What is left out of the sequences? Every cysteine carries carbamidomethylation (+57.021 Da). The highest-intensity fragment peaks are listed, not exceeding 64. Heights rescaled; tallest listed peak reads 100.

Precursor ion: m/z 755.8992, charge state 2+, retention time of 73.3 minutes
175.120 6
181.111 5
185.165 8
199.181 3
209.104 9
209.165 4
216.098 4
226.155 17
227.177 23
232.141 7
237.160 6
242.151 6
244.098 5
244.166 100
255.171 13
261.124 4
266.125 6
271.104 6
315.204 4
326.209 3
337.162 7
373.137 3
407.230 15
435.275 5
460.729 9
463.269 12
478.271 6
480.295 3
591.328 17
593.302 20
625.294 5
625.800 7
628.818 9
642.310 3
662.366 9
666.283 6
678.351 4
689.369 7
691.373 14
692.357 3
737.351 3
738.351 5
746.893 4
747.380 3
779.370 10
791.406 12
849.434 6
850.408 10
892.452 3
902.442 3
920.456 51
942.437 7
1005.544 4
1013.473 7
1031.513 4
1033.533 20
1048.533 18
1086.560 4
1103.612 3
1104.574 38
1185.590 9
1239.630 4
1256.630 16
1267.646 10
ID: (+42.01)-IVAHQAEEIAYPK
Posterior probability: 0.80
Neutral mass: 1509.784 Da
Peak annotations:
  244.166 y2
  920.456 b8
  1104.574 b10
  227.177 a2
  1033.533 b9
  593.302 y10^2
  1048.533 y9
  591.328 b5
  226.155 y2-H2O
  1256.630 y11
  407.230 y3
  255.171 b2
  791.406 b7
  463.269 b4
  1267.646 b11
  209.104 int AH
  1185.590 y10
  662.366 b6
  628.818 y11^2
  460.729 b8^2
  625.800 b11-NH3^2
  337.162 int AHQ
  237.160 b2-H2O
  849.434 y7
  266.125 int HQ
  478.271 y4
  435.275 a4
  1005.544 a9
  1086.560 b10-H2O
  1031.513 y9-NH3
  746.893 parent-H2O^2
  678.351 y12^2
  261.124 int YP
  326.209 b3
  747.380 parent-NH3^2
  902.442 b8-H2O
  892.452 a8

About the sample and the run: This sample is of Bombyx mori origin. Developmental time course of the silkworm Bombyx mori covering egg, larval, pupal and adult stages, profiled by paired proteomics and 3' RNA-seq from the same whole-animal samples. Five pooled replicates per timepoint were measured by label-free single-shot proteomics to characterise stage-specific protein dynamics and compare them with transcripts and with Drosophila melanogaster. Experimental condition: material: whole animal; time: pupa, day 3 post-pupation; stage: pupa. The peptides come from proteins digested with trypsin. Fragmentation: HCD; instrument: Orbitrap Exploris 480.